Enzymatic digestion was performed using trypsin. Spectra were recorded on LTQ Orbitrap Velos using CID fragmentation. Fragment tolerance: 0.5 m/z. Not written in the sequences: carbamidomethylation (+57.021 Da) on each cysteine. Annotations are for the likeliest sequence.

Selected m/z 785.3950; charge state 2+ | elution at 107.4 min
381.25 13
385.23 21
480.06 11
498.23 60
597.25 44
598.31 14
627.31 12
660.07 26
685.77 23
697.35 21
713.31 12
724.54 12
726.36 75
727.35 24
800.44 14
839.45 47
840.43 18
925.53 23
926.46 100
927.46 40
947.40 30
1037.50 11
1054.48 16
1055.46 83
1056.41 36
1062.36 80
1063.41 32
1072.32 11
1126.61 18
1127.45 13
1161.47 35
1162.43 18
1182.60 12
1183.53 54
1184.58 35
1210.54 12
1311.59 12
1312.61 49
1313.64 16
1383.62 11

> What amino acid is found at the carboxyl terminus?
Arginine (R)

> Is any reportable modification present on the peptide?
Yes, modified as follows: a heavy SILAC label on R14.

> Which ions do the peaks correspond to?
ion	m/z
y3	385.23
y4	498.23
y5	597.25
y6	726.36
y7	839.45
y8	926.46
y9	1055.46
y10	1126.61
y11	1183.53
y12	1312.61
y13	1383.62
b10	1072.32
y9-H2O	1037.50
b7-H2O	713.31
b10-H2O	1054.48
y5 M+1	598.31
y6 M+1	727.35
y7 M+1	840.43
y8 M+1	927.46
y9 M+1	1056.41
y10 M+1	1127.45
y11 M+1	1184.58
y12 M+1	1313.64

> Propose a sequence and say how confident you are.
WAEGAESLEVLAER[Label:13C(6)15N(4)] - confident, 99%

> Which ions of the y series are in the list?
y3, y4, y5, y6, y7, y8, y9, y10, y11, y12 and y13.

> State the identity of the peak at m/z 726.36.
The ion observed at m/z 726.36 is y6. It represents the last 6 residues (EVLAER), charge 1+.